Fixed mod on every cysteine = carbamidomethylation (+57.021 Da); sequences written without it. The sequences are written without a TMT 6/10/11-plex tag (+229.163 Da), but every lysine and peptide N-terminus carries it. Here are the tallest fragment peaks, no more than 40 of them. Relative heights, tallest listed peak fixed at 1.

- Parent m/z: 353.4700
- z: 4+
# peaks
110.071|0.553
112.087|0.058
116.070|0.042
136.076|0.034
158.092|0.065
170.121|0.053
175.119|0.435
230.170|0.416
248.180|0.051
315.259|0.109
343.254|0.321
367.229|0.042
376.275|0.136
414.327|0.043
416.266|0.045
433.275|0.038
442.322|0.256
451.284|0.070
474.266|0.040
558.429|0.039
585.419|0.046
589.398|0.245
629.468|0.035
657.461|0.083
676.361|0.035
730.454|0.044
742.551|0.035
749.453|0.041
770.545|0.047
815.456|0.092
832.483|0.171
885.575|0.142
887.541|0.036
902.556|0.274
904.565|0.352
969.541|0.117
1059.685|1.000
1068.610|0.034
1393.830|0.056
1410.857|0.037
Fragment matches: {"175.12": "y1", "589.40": "y3", "832.48": "y5", "969.54": "y6", "1068.61": "y7", "343.25": "b1", "442.32": "b2", "158.09": "y1-NH3", "815.46": "y5-NH3", "315.26": "a1", "414.33": "a2", "1410.86": "p", "110.07": "H immonium", "112.09": "R-NH3 immonium", "230.17": "tag ion"}
Suggested sequence: IVHQDGKR
Probability: 0.99
Modifications: only the fixed ones | Monoisotopic mass: 1409.8509 Da | Share of listed intensity explained: 51% | Cleavages seen: 5 of 7 | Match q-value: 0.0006 | Protein: Isoform 2 of Dedicator of cytokinesis protein 7 (DOCK7, Q96N67-2) | Location: 1819-1826 | Organism: Homo sapiens | Measured neutral mass: 1409.851 Da | Order not shown by the fragments: Q4-D5, G6-K7

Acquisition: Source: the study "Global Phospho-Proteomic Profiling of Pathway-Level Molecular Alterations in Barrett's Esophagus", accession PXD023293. Taxon: Homo sapiens. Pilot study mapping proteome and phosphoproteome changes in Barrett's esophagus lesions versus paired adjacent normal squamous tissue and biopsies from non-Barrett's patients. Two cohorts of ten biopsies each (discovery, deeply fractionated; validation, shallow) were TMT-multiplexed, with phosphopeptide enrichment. Sample conditions: material: esophageal biopsy; multiplexed: Barrett's esophagus, paired adjacent normal and non-Barrett's control biopsies. Peptides were generated by digestion with trypsin. Instrument used: Q Exactive HF-X. Where isotope peaks gave a fragment's charge, it was converted to its singly charged m/z.